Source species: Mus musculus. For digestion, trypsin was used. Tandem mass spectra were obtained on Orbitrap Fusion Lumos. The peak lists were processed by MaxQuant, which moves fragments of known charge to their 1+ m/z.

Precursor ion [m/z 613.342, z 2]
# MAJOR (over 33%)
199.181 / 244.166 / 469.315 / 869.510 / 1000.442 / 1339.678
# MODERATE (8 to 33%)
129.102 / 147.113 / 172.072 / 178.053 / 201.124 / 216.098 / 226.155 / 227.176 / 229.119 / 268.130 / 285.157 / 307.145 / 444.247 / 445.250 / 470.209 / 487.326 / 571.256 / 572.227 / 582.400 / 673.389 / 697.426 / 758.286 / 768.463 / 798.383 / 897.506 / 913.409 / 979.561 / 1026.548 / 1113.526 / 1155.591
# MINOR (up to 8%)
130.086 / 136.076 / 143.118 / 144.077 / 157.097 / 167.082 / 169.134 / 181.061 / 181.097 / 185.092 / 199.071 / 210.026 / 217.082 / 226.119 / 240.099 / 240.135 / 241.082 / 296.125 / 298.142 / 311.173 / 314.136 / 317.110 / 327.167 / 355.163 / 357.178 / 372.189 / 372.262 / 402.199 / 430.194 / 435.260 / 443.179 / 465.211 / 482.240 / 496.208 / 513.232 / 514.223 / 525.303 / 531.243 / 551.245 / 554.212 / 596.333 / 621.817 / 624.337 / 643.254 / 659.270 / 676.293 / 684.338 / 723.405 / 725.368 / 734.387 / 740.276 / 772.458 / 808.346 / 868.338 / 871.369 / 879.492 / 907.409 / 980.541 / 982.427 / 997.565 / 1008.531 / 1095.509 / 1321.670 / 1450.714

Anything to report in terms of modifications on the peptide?
None.

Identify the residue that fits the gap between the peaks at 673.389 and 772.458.
A difference of 99.069 is observed; it matches valine (V), residue mass 99.068.

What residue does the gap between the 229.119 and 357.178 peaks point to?
A difference of 128.059 is observed; it matches glutamine (Q), residue mass 128.059.

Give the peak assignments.
147.113: y(1) +K, 487.326: y(5), 673.389: y(7) +GE, 772.458: y(8) +V, 869.510: y(9) +P, 435.260: y(9)++, 997.565: y(10) +Q, 229.119: b(2) +VE, 357.178: b(3) +Q, 129.102: y(1)-H2O, 130.086: y(1)-NH3, 979.561: y(10)-H2O, 980.541: y(10)-NH3, 201.124: a(2)

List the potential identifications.
VEQPVGEGLAVK, probability 99%

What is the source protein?
Lysine-rich nucleolar protein 1 (Knop1, Q9Z2Q2), residues 276 to 287.

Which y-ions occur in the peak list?
y1, y5, y7, y8, y9 and y10.

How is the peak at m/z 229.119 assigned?
The peak at m/z 229.119 is b(2): the first 2 residues (VE), charge 1+.